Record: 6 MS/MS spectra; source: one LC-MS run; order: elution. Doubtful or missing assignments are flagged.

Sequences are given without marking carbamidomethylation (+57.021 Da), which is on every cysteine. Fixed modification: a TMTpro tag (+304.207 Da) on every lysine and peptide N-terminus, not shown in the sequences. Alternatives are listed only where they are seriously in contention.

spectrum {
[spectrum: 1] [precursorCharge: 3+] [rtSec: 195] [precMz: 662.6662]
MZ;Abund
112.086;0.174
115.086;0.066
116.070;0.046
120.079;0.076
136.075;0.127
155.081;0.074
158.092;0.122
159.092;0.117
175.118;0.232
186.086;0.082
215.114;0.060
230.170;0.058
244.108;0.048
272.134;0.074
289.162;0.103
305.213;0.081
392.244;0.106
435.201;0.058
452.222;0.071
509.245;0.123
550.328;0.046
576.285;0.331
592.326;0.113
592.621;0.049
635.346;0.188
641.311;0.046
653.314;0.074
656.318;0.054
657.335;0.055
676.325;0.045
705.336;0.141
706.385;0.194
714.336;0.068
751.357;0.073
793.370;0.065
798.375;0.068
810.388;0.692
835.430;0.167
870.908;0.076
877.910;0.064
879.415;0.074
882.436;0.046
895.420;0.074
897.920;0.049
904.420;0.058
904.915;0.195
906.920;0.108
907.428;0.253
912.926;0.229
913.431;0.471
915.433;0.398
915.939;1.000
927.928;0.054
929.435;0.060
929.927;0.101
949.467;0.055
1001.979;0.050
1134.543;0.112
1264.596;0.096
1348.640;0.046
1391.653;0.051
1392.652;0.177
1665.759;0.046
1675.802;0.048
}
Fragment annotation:
- y1 +R, 175.118
- y3 +GG, 289.162
- y4 +Y, 452.222
- y5 +G, 509.245
- y6 +F, 656.318
- y8 +PG, 810.388
- y11 2+ +GQR, 576.285
- y13 2+ +AE, 676.325
- b1 +S, 392.244
- b3 +WG, 635.346
- b4 +A, 706.385
- b5 +E, 835.430
- y1-NH3, 158.092
- y2-NH3, 215.114
- y3-NH3, 272.134
- y4-NH3, 435.201
- y8-NH3, 793.370
- y9-NH3, 949.467
- y11-NH3, 1134.543
- y14-NH3, 1391.653
- b10-NH3 2+, 657.335
- b15-NH3 2+, 897.920
- a2, 550.328
- int(PG), 155.081
- int(GQ), 186.086
- int(WG), 244.108
- immonium R-NH3, 112.086
- immonium F, 120.079
- immonium Y, 136.075
- immonium W, 159.092
- tag ion, 305.213
Match: SWGAEGQRPGFGYGGR (99%)
Specificity: one end was not made by the enzyme

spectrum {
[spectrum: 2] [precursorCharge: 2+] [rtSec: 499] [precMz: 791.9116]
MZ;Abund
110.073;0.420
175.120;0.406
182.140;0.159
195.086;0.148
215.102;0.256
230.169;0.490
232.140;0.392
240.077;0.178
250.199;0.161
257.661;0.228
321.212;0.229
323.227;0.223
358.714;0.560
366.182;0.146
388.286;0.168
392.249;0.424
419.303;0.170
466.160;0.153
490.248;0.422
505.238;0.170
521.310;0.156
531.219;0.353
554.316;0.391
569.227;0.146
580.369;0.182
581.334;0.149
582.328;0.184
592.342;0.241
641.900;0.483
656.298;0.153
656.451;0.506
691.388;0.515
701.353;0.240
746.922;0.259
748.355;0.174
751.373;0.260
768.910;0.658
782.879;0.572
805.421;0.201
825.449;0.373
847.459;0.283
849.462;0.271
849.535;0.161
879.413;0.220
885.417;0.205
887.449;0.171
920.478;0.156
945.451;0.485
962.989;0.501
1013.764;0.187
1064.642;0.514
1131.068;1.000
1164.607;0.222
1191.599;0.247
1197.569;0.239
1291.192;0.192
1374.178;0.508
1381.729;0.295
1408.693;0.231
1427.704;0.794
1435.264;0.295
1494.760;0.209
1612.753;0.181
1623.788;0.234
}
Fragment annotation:
- y1 +R, 175.120
- y2 +G, 232.140
- y8, 945.451
- y10 +FV, 1191.599
- b1 +S, 392.249
- b10, 1408.693
- b2-H2O, 521.310
Match: SFVPLMQEDGR (45%) or another sequence or form (55%)

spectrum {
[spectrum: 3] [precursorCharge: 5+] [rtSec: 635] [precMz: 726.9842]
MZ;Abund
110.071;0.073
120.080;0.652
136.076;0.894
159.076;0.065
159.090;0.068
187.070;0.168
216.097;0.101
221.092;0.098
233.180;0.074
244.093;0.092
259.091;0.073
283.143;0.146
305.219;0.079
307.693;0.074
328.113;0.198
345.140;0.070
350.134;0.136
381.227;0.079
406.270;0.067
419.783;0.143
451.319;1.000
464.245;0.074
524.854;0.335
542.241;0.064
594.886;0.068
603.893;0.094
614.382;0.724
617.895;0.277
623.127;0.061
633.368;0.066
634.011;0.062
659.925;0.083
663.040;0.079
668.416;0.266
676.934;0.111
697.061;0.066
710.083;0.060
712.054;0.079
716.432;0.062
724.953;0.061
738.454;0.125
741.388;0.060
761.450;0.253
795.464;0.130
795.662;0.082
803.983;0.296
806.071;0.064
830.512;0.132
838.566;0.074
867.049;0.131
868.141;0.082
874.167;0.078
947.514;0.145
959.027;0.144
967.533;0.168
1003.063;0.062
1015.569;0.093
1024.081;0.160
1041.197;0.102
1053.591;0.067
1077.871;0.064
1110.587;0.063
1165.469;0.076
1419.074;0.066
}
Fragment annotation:
- y1 +K, 451.319
- y2 +Y, 614.382
- y2 2+, 307.693
- y3 +F, 761.450
- y3 2+, 381.227
- y5 +GE, 947.514
- y6 +Y, 1110.587
- b1 +T, 406.270
- b2 +K, 838.566
- b2 2+, 419.783
- b4 2+ +PI, 524.854
- b5 2+ +W, 617.895
- b6 2+ +T, 668.416
- b8 2+ +RN[+0.9840], 803.983
- b11 2+ +PDD, 967.533
- b12 2+ +I, 1024.081
- b8-NH3 2+, 795.464
- b11-NH3 2+, 959.027
- b12-NH3 2+, 1015.569
- int(GE-CO), 159.076
- int(GE), 187.070
- int(TN), 216.097
- int(YG), 221.092
- int(NE), 244.093
- int(EE), 259.091
- int(N[+0.9840]PD), 328.113
- int(TNE), 345.140
- int(EYG), 350.134
- int(PDDIT), 542.241
- immonium F, 120.080
- immonium Y, 136.076
- immonium W, 159.090
Match: TKPIWTRN[+0.9840]PDDITNEEYGEFYK selected as M+1 (85%) or another sequence or form (15%)

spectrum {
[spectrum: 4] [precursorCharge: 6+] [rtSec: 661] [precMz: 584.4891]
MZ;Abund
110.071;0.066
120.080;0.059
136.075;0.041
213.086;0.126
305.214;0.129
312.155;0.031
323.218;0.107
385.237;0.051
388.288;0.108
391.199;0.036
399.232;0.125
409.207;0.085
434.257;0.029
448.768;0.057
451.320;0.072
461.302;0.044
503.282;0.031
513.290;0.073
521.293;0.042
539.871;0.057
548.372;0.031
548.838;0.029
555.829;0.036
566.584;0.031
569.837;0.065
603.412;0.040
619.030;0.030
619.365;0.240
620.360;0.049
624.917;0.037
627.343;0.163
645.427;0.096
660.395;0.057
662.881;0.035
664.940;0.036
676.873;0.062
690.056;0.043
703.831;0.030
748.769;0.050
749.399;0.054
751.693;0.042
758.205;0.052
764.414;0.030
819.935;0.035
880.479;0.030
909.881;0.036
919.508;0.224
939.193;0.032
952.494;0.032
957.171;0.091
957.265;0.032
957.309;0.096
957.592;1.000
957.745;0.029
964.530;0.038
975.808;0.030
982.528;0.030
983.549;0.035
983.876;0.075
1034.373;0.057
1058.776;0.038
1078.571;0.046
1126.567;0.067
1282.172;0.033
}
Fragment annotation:
- y1 +K, 451.320
- y2 +P, 548.372
- y3 +P, 645.427
- y3 2+, 323.218
- b1 +E, 434.257
- b2 +S, 521.293
- b3 +V, 620.360
- b4 +E, 749.399
- b2-H2O, 503.282
- immonium H, 110.071
- immonium Y, 136.075
- tag ion, 305.214
Match: ESVELPLTHPEYYEEMGIKPPK selected as M+3 (85%) or another sequence or form (15%)

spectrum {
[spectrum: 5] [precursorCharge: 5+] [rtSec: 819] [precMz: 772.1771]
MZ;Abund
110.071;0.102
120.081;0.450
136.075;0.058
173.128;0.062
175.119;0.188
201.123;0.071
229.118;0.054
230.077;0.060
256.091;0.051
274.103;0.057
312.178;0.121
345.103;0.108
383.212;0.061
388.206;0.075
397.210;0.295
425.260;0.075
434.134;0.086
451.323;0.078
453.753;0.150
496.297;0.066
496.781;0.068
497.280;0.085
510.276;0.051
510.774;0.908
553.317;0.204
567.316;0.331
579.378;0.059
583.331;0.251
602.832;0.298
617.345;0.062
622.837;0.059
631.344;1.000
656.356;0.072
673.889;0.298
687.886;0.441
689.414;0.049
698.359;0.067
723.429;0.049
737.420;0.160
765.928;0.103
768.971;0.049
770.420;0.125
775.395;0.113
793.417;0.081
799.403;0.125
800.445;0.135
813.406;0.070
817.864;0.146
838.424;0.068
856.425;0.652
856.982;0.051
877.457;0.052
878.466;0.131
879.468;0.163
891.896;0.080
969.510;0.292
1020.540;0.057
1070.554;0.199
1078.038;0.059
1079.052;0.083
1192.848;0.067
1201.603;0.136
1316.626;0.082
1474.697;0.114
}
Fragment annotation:
- y1 +R, 175.119
- y2 +H, 312.178
- y3 +L, 425.260
- y4 +A, 496.297
- y5 +S, 583.331
- y6 +D, 698.359
- y7 +T, 799.403
- y8 +G, 856.425
- y9 +I, 969.510
- y10 +T, 1070.554
- y11 +M, 1201.603
- y12 +D, 1316.626
- y14 +GT, 1474.697
- y15 2+ +C, 817.864
- b3 +TYS, 656.356
- b4 +H, 793.417
- b4 2+, 397.210
- b5 2+ +L, 453.753
- b6 +N, 1020.540
- b6 2+, 510.774
- b7 2+ +I, 567.316
- b8 2+ +A, 602.832
- b9 2+ +G, 631.344
- b10 2+ +L, 687.886
- b11 2+ +V, 737.420
- b12 2+ +G, 765.928
- y8-H2O, 838.424
- b4-H2O, 775.395
- b4-H2O 2+, 388.206
- b9-NH3 2+, 622.837
- b13-H2O 2+, 800.445
- b14-H2O 2+, 856.982
- int(SI-CO), 173.128
- int(SI), 201.123
- int(ID), 229.118
- int(DN), 230.077
- int(GTD-H2O), 256.091
- int(GTD), 274.103
- int(DND), 345.103
- int(CGTD), 434.134
- immonium H, 110.071
- immonium F, 120.081
- immonium Y, 136.075
Match: TYSHLNIAGLVGSIDNDFCGTDMTIGTDSALHR selected as M+1 (98%)

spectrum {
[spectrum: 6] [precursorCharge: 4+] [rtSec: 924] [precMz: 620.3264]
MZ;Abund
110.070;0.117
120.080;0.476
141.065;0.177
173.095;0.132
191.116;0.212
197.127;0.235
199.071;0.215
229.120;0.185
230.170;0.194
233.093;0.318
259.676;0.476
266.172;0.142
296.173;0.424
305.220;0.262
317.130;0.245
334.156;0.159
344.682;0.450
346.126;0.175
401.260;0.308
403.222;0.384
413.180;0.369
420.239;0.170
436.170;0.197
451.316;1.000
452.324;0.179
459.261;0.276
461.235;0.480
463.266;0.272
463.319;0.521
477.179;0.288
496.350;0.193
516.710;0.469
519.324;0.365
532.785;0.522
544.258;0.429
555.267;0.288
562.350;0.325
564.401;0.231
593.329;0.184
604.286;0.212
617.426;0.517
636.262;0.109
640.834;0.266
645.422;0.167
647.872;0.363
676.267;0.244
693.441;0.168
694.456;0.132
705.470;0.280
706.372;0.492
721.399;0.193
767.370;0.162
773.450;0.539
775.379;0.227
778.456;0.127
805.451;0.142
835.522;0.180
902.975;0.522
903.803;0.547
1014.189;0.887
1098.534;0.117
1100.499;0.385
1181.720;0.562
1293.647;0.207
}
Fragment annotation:
- y1 +K, 451.316
- y2 +I, 564.401
- y3 +E, 693.441
- y5 +AA, 835.522
- b1 +N[+0.9840], 420.239
- b4 +ATN, 706.372
- b5 +V, 805.451
- immonium F, 120.080
Match: N[+0.9840]ATNVEQAFMTMAAEIK (65%) or NATN[+0.9840]VEQAFMTMAAEIK (10%) or another sequence or form (25%)

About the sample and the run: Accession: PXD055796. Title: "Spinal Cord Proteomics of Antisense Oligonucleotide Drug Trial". Organism(s): Homo sapiens. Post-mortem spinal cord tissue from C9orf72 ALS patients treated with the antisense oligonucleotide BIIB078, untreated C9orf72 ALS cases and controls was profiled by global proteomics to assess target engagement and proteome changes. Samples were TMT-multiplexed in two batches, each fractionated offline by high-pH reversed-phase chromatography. Conditions of this sample: run type: fraction series; material: spinal cord tissue; extract: high-pH reversed-phase peptide fraction; fraction: 86. Protein cleavage by trypsin. MS2 spectra: HCD, acquired on Orbitrap Astral.